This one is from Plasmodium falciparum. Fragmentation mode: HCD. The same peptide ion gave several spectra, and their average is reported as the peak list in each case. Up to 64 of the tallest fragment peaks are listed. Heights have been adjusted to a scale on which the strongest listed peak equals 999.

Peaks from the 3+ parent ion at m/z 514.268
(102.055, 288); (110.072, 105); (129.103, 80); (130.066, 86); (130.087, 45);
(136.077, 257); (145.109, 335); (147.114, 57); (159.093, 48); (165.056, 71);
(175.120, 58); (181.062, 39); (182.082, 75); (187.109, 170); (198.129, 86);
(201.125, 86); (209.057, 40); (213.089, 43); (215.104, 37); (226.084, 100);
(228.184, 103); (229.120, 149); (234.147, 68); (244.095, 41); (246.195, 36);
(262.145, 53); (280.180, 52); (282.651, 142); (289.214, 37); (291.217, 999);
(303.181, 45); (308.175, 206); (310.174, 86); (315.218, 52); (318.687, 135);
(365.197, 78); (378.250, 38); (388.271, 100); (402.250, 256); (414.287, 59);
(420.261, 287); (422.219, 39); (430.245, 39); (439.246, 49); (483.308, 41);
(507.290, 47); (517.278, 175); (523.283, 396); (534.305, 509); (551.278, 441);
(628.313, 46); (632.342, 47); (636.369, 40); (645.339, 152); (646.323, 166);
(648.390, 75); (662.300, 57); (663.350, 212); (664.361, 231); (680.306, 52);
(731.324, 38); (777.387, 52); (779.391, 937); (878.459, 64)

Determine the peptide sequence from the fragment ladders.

Precursor at m/z 514.268 and 3+, hence neutral mass 1539.782 Da.

y ions in order from the C-terminus, measured from water plus a proton (19.018):
y1 291.217: +272.199 = K(+144.10)
y2 420.261: +129.044 = E
y3 534.305: +114.044 = N
y4 663.350: +129.045 = E
From: last y ion; to: whole peptide (MH+); difference: 877.44 = a gap that this step does not resolve

b series read N-terminus first; origin at a proton (1.007):
b1 308.175: +307.168 = Y with the terminal +144.10
b2 365.197: +57.022 = G
b3 551.278: +186.081 = W
b4 664.361: +113.083 = L/I
b5 779.391: +115.030 = D
b6 878.459: +99.068 = V

We match the spectrum to (itraq4)-YGWLDVENEK(itraq4), calculated mass 1539.781 Da. These steps cannot tell L from I.

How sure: 0.99
Labelled peaks: {"291.22": "y1", "420.26": "y2", "534.31": "y3", "663.35": "y4", "308.18": "b1", "365.20": "b2", "551.28": "b3", "664.36": "b4", "779.39": "b5", "878.46": "b6", "402.25": "y2-H2O", "517.28": "y3-NH3", "645.34": "y4-H2O", "646.32": "y4-NH3", "280.18": "a1", "523.28": "a3", "636.37": "a4", "187.11": "internal-DV-CO", "201.13": "internal-LD-CO", "215.10": "internal-DV", "226.08": "internal-EN-H2O", "229.12": "internal-LD", "244.10": "internal-EN", "102.06": "imm(E)", "136.08": "imm(Y)", "159.09": "imm(W)", "145.11": "tag ion"}